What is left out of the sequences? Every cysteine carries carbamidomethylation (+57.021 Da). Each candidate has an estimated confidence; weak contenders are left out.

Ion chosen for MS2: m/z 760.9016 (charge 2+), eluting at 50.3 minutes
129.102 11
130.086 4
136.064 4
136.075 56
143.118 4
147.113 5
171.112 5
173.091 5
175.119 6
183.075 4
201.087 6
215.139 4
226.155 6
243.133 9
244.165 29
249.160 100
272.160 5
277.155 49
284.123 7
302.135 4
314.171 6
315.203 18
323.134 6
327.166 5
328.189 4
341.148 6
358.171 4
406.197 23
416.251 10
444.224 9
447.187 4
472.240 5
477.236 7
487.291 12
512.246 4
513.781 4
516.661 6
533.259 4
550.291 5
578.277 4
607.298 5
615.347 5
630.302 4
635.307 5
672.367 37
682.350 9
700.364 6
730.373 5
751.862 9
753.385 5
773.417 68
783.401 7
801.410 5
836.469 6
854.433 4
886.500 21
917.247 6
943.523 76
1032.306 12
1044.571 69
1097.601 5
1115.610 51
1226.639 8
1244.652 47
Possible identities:
1) YLEATGLTGQATAPK [high]
Modifications: none; Theoretical neutral mass: 1519.7882 Da; Explained intensity: 85%; Bond coverage: 13 of 14; Protein's organism: Pisum sativum; Order taken from the database: Y1-L2
Peaks accounted for: {"y_1": 147.113, "y_2": 244.165, "y_3": 315.203, "y_4": 416.251, "y_5": 487.291, "y_6": 615.347, "y_7": 672.367, "y_8": 773.417, "y_9": 886.500, "y_10": 943.523, "y_11": 1044.571, "y_12": 1115.610, "y_13": 1244.652, "b_2": 277.155, "b_3": 406.197, "b_4": 477.236, "b_5": 578.277, "b_6": 635.307, "y_1-H2O": 129.102, "y_1-NH3": 130.086, "y_2-H2O": 226.155, "y_11-H2O^2": 513.781, "y_12-H2O": 1097.601, "y_13-H2O": 1226.639, "b_7-H2O": 730.373, "a_2": 249.160, "a_5": 550.291, "int GL-CO": 143.118, "int GL": 171.112, "int AT": 173.091, "int EA-H2O": 183.075, "int EA": 201.087, "int LT": 215.139, "int LE": 243.133, "int TGL": 272.160, "int EAT-H2O": 284.123, "int EAT": 302.135, "int LEA": 314.171, "int TGQA": 358.171, "Y immonium": 136.075}

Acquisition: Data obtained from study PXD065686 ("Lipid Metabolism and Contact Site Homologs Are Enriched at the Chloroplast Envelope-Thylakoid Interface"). Material from Lathyrus oleraceus was analysed. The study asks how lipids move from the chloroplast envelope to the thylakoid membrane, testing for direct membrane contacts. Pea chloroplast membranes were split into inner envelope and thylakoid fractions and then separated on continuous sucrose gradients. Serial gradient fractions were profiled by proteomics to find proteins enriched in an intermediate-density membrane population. Peptides were generated by digestion with trypsin. Instrument: Orbitrap Eclipse.